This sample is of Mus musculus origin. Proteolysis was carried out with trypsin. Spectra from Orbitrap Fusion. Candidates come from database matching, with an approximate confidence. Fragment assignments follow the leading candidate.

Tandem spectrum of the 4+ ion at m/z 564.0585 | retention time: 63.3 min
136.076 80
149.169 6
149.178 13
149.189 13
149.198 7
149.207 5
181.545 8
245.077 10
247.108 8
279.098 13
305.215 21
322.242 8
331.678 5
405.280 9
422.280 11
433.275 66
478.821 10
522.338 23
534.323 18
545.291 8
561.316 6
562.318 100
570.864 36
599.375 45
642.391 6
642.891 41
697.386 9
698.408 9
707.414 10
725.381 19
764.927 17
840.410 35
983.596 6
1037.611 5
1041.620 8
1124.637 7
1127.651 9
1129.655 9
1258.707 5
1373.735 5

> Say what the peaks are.
422.280: y4 2+, 478.821: y5 2+ +I, 522.338: y6 2+ +S, 570.864: y7 2+ +P, 599.375: y8 2+ +G, 642.891: y9 2+ +S, 707.414: y10 2+ +E, 764.927: y11 2+ +D, 433.275: b1 +(+304.21)-Q, 562.318: b2 +E, 725.381: b3 +Y, 840.410: b4 +D, 698.408: y10-H2O 2+, 545.291: b2-NH3, 405.280: a1, 534.323: a2, 697.386: a3, 245.077: int(DE), 279.098: int(YD), 136.076: imm(Y), 305.215: whole tag

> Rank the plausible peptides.
(+304.21)-QEYDESGPSIVHRK(+304.21), probability 99%

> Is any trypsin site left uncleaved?
Number missed: 1, directly after R13.

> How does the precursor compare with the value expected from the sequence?
We calculate m/z 564.0584, so the error is +0.1 ppm.

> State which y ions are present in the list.
y4, y5, y6, y7, y8, y9, y10 and y11.